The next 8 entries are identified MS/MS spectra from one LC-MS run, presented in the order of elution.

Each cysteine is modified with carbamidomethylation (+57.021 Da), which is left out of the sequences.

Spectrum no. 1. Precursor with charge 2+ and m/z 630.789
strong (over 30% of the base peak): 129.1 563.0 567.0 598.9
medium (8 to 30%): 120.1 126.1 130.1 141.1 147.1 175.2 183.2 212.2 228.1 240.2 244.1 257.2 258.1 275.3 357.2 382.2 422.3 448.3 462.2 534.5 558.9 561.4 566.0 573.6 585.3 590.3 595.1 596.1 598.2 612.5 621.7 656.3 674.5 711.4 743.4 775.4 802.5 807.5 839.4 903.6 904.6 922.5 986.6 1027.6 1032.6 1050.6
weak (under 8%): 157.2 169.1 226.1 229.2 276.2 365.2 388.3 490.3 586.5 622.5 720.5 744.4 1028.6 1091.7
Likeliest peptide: RSM[Oxidation]VM[Oxidation]SDFQK
Est. probability: 99%
Modifications: oxidation on M3 and oxidation on M5 | Formula: C51H85N15O18S2 | Calculated monoisotopic mass: 1259.5638 Da | Bond coverage: 5 of 9 | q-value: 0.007 | Precursor neutral mass: 1259.563 Da
Peak annotations:
y1: 147.1
y2: 275.3
y3: 422.3
b2: 244.1
b4: 490.3
b7: 839.4
b8: 986.6
y2-H2O: 257.2
y2-NH3: 258.1
b2-H2O: 226.1
a1: 129.1
a4: 462.2
precursor-H2O 2+: 621.7
F immonium: 120.1

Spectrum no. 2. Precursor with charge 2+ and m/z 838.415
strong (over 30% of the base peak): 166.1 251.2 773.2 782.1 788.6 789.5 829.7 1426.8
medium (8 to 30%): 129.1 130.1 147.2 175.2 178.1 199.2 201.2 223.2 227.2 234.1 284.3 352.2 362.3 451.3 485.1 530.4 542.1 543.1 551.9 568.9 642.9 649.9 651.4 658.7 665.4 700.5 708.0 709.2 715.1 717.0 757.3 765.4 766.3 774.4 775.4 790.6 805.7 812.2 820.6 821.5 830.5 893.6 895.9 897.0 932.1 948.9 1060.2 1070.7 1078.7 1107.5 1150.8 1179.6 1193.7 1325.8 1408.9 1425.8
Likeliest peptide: IHTMDNQADRFVTK
Est. probability: 98%
Modifications: none | Formula: C71H114N22O23S | Calculated monoisotopic mass: 1674.8148 Da | Bond coverage: 8 of 13 | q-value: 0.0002 | Precursor neutral mass: 1674.815 Da
Peak annotations:
y1: 147.2
y6: 765.4
y9: 1078.7
y10: 1193.7
y12: 1425.8
y13 2+: 782.1
b2: 251.2
b3: 352.2
b12 2+: 715.1
y1-H2O: 129.1
y13-H2O 2+: 773.2
a2: 223.2
precursor-H2O 2+: 829.7

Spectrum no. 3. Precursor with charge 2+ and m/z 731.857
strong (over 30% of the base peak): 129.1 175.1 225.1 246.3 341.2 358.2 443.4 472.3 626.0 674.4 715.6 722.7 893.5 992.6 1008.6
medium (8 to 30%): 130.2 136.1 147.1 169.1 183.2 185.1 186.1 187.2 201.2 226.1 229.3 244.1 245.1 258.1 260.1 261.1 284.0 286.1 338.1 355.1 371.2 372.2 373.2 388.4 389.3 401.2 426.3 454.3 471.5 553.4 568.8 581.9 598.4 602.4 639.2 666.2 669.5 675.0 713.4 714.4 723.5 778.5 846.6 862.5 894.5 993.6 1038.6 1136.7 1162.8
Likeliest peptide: DPNKDSHAFLYR
Est. probability: 99%
Modifications: none | Formula: C65H95N19O20 | Calculated monoisotopic mass: 1461.7001 Da | Bond coverage: 9 of 11 | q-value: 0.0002 | Precursor neutral mass: 1461.699 Da
Peak annotations:
y1: 175.1
y2: 338.1
y4: 598.4
y5: 669.5
y7: 893.5
y8: 1008.6
y9: 1136.7
y9 2+: 568.8
y10 2+: 626.0
y11 2+: 674.4
b5-NH3: 553.4
b6-H2O: 639.2
a2: 185.1
precursor-H2O 2+: 722.7
Y immonium: 136.1
y7 isotope: 894.5

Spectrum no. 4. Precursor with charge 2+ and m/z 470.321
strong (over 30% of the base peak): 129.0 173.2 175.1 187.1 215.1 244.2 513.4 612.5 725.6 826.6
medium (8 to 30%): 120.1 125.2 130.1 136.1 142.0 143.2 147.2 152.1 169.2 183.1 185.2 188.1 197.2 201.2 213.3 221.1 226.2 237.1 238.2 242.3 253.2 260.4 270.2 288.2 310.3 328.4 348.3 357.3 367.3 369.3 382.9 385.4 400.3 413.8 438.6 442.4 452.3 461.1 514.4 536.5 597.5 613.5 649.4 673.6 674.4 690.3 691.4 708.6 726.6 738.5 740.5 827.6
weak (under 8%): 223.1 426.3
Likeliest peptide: LTLVLRPK
Est. probability: 99%
Modifications: none | Formula: C44H82N12O10 | Calculated monoisotopic mass: 938.6277 Da | Bond coverage: 7 of 7 | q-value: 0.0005 | Precursor neutral mass: 938.627 Da
Peak annotations:
y1: 147.2
y2: 244.2
y3: 400.3
y4: 513.4
y5: 612.5
y6: 725.6
y7: 826.6
y7 2+: 413.8
b2: 215.1
b3: 328.4
b2-H2O: 197.2
b3-H2O: 310.3
a2: 187.1
y4 isotope: 514.4
y5 isotope: 613.5
y6 isotope: 726.6
y7 isotope: 827.6

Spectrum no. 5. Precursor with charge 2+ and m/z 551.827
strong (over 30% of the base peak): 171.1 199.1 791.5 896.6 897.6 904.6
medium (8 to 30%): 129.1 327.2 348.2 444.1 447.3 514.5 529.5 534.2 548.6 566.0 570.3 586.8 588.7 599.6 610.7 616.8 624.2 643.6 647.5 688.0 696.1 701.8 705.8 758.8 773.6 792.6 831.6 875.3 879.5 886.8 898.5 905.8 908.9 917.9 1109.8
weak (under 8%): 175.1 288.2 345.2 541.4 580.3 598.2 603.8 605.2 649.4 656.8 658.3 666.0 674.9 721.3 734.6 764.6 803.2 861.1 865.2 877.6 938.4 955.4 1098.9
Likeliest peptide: VVIGSSIVSNK
Est. probability: 99%
Modifications: none | Formula: C48H87N13O16 | Calculated monoisotopic mass: 1101.6394 Da | Bond coverage: 5 of 10 | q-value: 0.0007 | Precursor neutral mass: 1101.639 Da
Peak annotations:
y3: 348.2
y4: 447.3
y6: 647.5
y8: 791.5
y9: 904.6
b2: 199.1
y1-H2O: 129.1
a2: 171.1
y8 isotope: 792.6
y9 isotope: 905.8

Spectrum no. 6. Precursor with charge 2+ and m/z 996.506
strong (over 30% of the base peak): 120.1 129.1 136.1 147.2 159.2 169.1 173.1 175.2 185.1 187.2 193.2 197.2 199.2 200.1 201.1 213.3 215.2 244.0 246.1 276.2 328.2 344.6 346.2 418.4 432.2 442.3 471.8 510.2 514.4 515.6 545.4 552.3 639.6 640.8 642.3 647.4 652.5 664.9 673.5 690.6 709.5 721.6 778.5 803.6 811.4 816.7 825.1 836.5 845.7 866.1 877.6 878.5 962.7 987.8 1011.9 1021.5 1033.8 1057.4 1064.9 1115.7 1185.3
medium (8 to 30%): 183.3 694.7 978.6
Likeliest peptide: HDGLEMFEGVPQPLPVAR
Est. probability: 90%
Modifications: none | Formula: C89H138N24O26S | Calculated monoisotopic mass: 1990.9935 Da | Bond coverage: 7 of 17 | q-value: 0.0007 | Precursor neutral mass: 1990.997 Da
Peak annotations:
y1: 175.2
y2: 246.1
y4: 442.3
y6: 652.5
y8: 877.6
y10: 1033.8
b5: 552.3
precursor-H2O 2+: 987.8
F immonium: 120.1
y8 isotope: 878.5

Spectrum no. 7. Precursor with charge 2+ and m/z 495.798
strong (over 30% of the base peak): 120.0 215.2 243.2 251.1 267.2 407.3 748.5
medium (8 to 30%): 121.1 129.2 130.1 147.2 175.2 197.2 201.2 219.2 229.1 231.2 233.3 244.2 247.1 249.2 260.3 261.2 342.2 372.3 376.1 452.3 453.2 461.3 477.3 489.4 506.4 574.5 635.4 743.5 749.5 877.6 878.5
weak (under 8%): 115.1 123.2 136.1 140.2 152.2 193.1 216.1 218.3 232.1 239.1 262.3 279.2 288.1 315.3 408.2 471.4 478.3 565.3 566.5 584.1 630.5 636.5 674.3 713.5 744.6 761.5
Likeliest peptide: LELEVFLK
Est. probability: 99%
Modifications: none | Formula: C48H79N9O13 | Calculated monoisotopic mass: 989.5797 Da | Bond coverage: 7 of 7 | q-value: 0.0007 | Precursor neutral mass: 989.581 Da
Peak annotations:
y1: 147.2
y2: 260.3
y3: 407.3
y4: 506.4
y5: 635.4
y6: 748.5
y7: 877.6
b2: 243.2
y1-H2O: 129.2
y4-NH3: 489.4
b5-H2O: 566.5
b6-H2O: 713.5
a2: 215.2
F immonium: 120.0
y3 isotope: 408.2
y5 isotope: 636.5
y6 isotope: 749.5
y7 isotope: 878.5

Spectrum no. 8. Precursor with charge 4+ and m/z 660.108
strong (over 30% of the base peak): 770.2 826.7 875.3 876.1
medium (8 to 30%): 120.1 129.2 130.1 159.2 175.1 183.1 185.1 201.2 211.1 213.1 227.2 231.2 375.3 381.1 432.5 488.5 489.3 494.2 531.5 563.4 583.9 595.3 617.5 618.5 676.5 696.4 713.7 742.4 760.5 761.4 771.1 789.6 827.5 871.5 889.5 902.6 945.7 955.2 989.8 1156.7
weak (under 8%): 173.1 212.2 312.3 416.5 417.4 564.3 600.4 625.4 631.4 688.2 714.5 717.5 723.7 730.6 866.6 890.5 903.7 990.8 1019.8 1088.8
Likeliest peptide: EEKPEFEPILLRPVDDLELTVR
Est. probability: 99%
Modifications: none | Formula: C119H193N29O38 | Calculated monoisotopic mass: 2636.4061 Da | Bond coverage: 11 of 21 | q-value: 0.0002 | Precursor neutral mass: 2636.403 Da
Peak annotations:
y1: 175.1
y3: 375.3
y4: 488.5
y5: 617.5
y6: 730.6
y10: 1156.7
y12 2+: 713.7
y13 2+: 770.2
y14 2+: 826.7
y15 2+: 875.3
y15 3+: 583.9
b6: 760.5
b6 2+: 381.1
b7: 889.5
y5-NH3: 600.4
b5-H2O: 595.3
b6-H2O: 742.4
b7-H2O: 871.5
b16-H2O 2+: 945.7
a2: 231.2
F immonium: 120.1
b7 isotope: 890.5

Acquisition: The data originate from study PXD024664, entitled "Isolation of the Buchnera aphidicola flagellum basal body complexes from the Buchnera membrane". Sample source (organism): Buchnera aphidicola str. APS (Acyrthosiphon pisum). Tests a procedure to isolate flagellum basal body complexes from the membrane of the aphid endosymbiont Buchnera aphidicola. Samples were taken at five successive purification steps (lysate, pH 10, first spin, third spin, final pellet) and analysed by proteomics to follow the enrichment of flagellum-related proteins. Protein digestion was performed with trypsin. Acquisition was done on Orbitrap Fusion. Fragment tolerance: 0.5 m/z.